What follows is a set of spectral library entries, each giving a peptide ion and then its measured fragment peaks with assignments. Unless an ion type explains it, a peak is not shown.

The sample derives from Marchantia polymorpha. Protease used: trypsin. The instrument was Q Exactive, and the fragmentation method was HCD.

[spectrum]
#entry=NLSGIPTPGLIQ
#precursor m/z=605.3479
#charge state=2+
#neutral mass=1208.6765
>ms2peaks
picco 101.0714 int. 0.09 "Q immonium"
picco 130.0503 int. 0.41 "y1-NH3"
picco 147.0767 int. 0.74 "y1"
picco 200.1397 int. 1.00 "a2"
picco 228.1348 int. 0.68 "b2"
picco 260.1606 int. 0.23 "y2"
picco 268.1659 int. 0.21 "internal GIP"
picco 354.1782 int. 0.15 "b4-H2O"
picco 372.1895 int. 0.18 "b4"
picco 381.2512 int. 0.18 "internal PGLI"
picco 457.2776 int. 0.12 "a5"
picco 466.2696 int. 0.10 "internal PTPGL"
picco 485.2720 int. 0.10 "b5"
picco 527.3201 int. 0.42 "y5"
picco 579.3533 int. 0.10 "internal PTPGLI"
picco 725.4242 int. 0.14 "y7"
Match confidence: high, 99%

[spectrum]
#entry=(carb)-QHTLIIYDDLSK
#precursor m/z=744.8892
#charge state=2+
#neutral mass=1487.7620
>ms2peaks
picco 101.0712 int. 0.22 "Q immonium"
picco 110.0717 int. 1.00 "H immonium"
picco 129.1024 int. 0.62 "y1-H2O"
picco 130.0865 int. 0.21 "y1-NH3"
picco 136.0759 int. 0.42 "Y immonium"
picco 147.1132 int. 0.40 "y1"
picco 172.0721 int. 0.11 "b1"
picco 199.1812 int. 0.19 "internal LI-CO"
picco 201.1237 int. 0.12 "internal LS"
picco 215.1400 int. 0.13 "internal TL"
picco 216.1357 int. 0.17 "y2-H2O"
picco 227.1763 int. 0.13 "internal LI"
picco 234.1455 int. 0.59 "y2"
picco 239.1139 int. 0.34 "internal HT"
picco 292.1047 int. 0.15 "b2-NH3"
picco 309.1308 int. 0.59 "b2"
picco 347.2293 int. 0.25 "y3"
picco 392.1696 int. 0.23 "b3-H2O"
picco 393.1519 int. 0.16 "b3-NH3"
picco 394.1270 int. 0.17 "internal YDD"
picco 410.1772 int. 0.39 "b3"
picco 462.2542 int. 0.28 "y4"
picco 505.2527 int. 0.33 "b4-H2O"
picco 506.2380 int. 0.12 "b4-NH3"
picco 507.2095 int. 0.12 "internal IYDD"
picco 523.2634 int. 0.28 "b4"
picco 577.2869 int. 0.17 "y5"
picco 619.3200 int. 0.16 "b5-NH3"
picco 636.3518 int. 0.23 "b5"
picco 650.3517 int. 0.51 "y11-H2O^2"
picco 659.3608 int. 0.22 "y11^2"
picco 736.3760 int. 0.30 "parent-NH3^2"
picco 740.3452 int. 0.51 "y6"
picco 749.4252 int. 0.13 "b6"
picco 853.4325 int. 0.59 "y7"
picco 966.5194 int. 0.47 "y8"
picco 1079.5990 int. 0.42 "y9"
picco 1162.6455 int. 0.11 "y10-H2O"
picco 1180.6410 int. 0.35 "y10"
Match confidence: fairly high, 85%

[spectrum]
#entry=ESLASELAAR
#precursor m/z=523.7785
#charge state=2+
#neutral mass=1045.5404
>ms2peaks
picco 102.0555 int. 0.12 "a1"
picco 131.0815 int. 0.04 "internal AS-CO"
picco 157.1337 int. 0.11 "internal LA-CO"
picco 159.0765 int. 0.04 "internal AS"
picco 173.1289 int. 0.11 "internal SL-CO"
picco 175.1194 int. 0.21 "y1"
picco 185.1291 int. 0.10 "internal LA"
picco 189.0874 int. 0.13 "a2"
picco 199.0715 int. 0.29 "b2-H2O"
picco 201.1238 int. 0.07 "internal SL"
picco 217.0821 int. 0.28 "b2"
picco 246.1560 int. 0.12 "y2"
picco 300.1665 int. 0.06 "y3-NH3"
picco 312.1552 int. 0.45 "b3-H2O"
picco 317.1926 int. 0.21 "y3"
picco 330.1661 int. 0.14 "b3"
picco 383.1924 int. 0.14 "b4-H2O"
picco 430.2779 int. 0.34 "y4"
picco 559.3210 int. 0.29 "y5"
picco 628.3422 int. 0.04 "y6-H2O"
picco 646.3524 int. 1.00 "y6"
picco 699.3782 int. 0.07 "y7-H2O"
picco 717.3893 int. 0.69 "y7"
picco 830.4730 int. 0.19 "y8"
Match confidence: high, 99%